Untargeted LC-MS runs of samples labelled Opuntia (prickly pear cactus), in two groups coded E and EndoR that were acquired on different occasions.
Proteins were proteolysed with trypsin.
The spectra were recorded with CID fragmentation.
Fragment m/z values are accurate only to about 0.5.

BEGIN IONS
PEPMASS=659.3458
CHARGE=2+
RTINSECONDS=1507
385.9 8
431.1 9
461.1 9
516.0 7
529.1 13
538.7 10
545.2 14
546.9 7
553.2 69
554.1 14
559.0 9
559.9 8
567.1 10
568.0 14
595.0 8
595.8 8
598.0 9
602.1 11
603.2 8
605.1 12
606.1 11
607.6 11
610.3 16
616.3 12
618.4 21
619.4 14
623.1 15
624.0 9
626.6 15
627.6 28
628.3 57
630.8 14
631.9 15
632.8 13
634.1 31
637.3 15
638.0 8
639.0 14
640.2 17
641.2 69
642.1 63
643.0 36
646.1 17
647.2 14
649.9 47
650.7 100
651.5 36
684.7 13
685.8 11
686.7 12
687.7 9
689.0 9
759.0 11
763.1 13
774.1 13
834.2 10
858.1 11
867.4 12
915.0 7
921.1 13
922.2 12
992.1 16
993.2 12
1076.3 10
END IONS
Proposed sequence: VLLAM(+15.99)QDQQQK
Certainty: 0.98
Could also be: none close
Modifications: oxidation on M5 | Calculated mass: 1316.6758 Da | Matched intensity: 14% | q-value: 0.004 | Observed mass: 1316.677 Da
Ions assigned: [(553.2, "y9^2"), (650.7, "precursor-H2O^2")]